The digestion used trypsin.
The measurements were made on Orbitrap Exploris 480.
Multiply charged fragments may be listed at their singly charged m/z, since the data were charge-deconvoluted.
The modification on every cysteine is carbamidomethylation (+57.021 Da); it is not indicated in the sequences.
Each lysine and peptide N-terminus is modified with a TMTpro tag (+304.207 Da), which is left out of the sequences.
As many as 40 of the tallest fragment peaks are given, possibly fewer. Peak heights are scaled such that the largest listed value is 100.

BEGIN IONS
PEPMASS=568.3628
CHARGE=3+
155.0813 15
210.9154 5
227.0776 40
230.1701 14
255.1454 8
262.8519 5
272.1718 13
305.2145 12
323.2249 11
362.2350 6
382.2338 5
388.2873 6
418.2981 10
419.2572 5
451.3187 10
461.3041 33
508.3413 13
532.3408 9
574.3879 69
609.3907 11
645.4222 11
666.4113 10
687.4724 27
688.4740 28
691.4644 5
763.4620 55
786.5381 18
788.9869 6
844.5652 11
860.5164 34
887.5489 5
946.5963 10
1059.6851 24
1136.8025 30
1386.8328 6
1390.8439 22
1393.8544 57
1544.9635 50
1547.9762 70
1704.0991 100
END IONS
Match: GVLLVGPPGTGK 99%
Mods: only the fixed ones
Share of listed intensity explained: 35%
Bond coverage: 11 of 11
Measured neutral mass: 1702.067 Da
Fragment assignments: y1+ at 451.3187 | y2+ at 508.3413 | y3+ at 609.3907 | y4+ at 666.4113 | y5+ at 763.4620 | y5++ at 382.2338 | y6+ at 860.5164 | b1+ at 362.2350 | b2+ at 461.3041 | b3+ at 574.3879 | b4+ at 687.4724 | b5+ at 786.5381 | whole tag at 305.2145